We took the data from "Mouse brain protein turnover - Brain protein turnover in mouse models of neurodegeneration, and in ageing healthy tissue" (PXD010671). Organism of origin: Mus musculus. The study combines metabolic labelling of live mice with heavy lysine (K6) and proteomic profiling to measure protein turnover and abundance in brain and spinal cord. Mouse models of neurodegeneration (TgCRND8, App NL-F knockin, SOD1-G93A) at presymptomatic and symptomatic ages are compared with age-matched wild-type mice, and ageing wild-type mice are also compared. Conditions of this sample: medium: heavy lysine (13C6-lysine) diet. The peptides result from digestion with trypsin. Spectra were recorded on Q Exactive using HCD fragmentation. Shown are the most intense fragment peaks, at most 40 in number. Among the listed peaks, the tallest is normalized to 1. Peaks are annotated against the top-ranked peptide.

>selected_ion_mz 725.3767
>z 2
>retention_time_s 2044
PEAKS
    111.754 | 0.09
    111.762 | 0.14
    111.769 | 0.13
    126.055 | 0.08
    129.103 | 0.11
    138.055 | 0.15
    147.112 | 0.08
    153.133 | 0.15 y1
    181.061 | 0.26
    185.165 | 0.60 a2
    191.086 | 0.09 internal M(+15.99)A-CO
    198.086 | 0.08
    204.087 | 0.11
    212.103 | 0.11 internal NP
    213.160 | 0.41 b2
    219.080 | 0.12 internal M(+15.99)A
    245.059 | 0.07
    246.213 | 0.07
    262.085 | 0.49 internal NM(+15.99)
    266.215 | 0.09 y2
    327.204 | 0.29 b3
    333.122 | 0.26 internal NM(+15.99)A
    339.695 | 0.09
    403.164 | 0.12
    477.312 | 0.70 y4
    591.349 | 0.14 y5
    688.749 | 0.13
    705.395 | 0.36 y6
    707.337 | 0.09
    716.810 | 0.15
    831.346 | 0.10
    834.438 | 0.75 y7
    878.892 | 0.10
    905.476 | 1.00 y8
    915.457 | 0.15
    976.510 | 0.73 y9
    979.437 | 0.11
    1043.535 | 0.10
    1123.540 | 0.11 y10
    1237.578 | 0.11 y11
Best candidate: VLNM(+15.99)AAENNPNIK(+6.02)
Conf.: very strong
Formula: C54[13C]6H102N18O21S
Monoisotopic mass: 1448.7389 Da
Precursor mass error: -0.0 ppm
Share of listed intensity explained: 72%
Cleavages seen: 10 of 12
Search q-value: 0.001
Precursor neutral mass: 1448.739 Da